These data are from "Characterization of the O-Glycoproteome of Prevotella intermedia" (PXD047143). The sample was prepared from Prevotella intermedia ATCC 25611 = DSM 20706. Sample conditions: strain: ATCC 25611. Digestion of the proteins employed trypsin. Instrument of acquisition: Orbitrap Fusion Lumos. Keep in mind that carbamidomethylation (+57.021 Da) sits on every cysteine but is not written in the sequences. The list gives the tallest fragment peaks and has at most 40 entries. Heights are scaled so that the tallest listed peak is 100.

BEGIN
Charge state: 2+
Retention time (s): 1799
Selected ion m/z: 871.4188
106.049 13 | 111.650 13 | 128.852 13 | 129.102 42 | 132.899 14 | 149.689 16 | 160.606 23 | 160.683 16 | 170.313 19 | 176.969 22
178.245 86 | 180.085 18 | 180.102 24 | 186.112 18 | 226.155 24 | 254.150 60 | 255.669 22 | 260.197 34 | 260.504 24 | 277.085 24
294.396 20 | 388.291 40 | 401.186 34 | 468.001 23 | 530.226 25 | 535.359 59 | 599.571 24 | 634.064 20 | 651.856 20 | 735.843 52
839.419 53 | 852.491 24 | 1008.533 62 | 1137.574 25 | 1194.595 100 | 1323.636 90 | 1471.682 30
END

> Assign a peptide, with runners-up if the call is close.
GTIM[Oxidation]EGETQEDFKLK (99%)

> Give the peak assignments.
129.10 y1-H2O
254.15 b3-H2O
260.20 y2
277.09 int(M[Oxidation]E)
388.29 y3
401.19 b4-H2O
530.23 b5-H2O
535.36 y4
735.84 y12++
839.42 parent-CH4SO++
1008.53 y8
1137.57 y9
1194.60 y10
1323.64 y11

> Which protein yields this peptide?
Lipocalin-like domain-containing protein (CLI71_10665, A0A2A6EDI5), residues 163 to 177; the same sequence is also encoded elsewhere (other genes: 2).

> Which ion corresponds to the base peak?
m/z 1194.595: y10, the last 10 residues (GETQEDFKLK), charge 1+.

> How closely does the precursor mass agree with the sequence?
With a calculated m/z of 871.4193, the error comes to -0.6 ppm.

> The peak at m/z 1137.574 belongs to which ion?
You are looking at y9 at m/z 1137.574, which corresponds to the last 9 residues (ETQEDFKLK), charge 1+.